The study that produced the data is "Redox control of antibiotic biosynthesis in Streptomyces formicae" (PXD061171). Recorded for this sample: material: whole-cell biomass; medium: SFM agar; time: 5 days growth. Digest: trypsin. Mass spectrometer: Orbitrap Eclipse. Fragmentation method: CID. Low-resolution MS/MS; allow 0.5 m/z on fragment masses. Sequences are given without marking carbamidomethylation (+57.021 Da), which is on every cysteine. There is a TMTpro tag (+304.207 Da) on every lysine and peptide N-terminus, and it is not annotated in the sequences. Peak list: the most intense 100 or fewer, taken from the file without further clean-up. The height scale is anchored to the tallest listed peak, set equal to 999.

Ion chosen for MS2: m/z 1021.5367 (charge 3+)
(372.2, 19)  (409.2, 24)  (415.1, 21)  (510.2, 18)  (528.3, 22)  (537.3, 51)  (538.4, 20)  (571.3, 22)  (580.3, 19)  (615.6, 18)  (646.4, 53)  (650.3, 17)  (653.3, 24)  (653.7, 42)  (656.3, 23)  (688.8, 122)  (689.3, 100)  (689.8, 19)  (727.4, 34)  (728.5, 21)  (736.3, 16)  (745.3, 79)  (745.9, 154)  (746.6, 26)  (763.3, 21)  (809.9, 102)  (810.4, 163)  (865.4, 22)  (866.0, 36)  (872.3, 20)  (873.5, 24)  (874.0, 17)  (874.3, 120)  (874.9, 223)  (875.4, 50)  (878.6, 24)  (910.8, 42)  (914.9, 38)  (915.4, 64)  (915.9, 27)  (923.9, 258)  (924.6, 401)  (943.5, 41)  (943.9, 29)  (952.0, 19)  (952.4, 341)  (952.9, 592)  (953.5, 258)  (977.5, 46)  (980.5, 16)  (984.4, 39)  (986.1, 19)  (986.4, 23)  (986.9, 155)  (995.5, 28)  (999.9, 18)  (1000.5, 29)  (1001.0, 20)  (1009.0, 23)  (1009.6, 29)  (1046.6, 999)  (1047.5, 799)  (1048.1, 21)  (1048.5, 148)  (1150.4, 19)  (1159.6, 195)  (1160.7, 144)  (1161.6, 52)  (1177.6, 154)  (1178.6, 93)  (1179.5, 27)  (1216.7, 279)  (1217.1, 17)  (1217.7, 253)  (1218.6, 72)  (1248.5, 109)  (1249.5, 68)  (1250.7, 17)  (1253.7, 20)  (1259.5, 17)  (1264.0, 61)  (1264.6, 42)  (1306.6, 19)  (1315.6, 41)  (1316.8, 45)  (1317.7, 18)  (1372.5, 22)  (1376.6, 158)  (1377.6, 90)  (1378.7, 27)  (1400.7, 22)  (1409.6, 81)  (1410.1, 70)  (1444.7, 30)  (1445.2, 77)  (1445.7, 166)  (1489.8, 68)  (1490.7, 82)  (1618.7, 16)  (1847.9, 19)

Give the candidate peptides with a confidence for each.
GQGVSDESIAGALEEVGLPADLIQYAR
Probability: 0.99
Also possible: nothing close

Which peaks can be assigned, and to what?
* 409.2 = y3
* 537.3 = y4
* 763.3 = y6
* 878.6 = y7
* 1046.6 = y9
* 1159.6 = y10
* 1216.7 = y11
* 1315.6 = y12
* 646.4 = b4
* 977.5 = b7
* 1177.6 = b9
* 1248.5 = b10
* 1376.6 = b12
* 688.8 = b12 2+
* 1489.8 = b13
* 745.9 = b13 2+
* 809.9 = b14 2+
* 874.9 = b15 2+
* 923.9 = b16 2+
* 952.9 = b17 2+
* 1009.0 = b18 2+
* 1409.6 = b25 2+
* 865.4 = b15-H2O 2+
* 914.9 = b16-H2O 2+
* 538.4 = y4 iso1
* 1047.5 = y9 iso1
* 1160.7 = y10 iso1
* 1178.6 = b9 iso1
* 1249.5 = b10 iso1
* 1377.6 = b12 iso1

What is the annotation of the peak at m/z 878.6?
The peak at m/z 878.6 comes from y7, that is, the last 7 residues (DLIQYAR), charge 1+.

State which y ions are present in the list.
y3, y4, y6, y7, y9, y10, y11 and y12.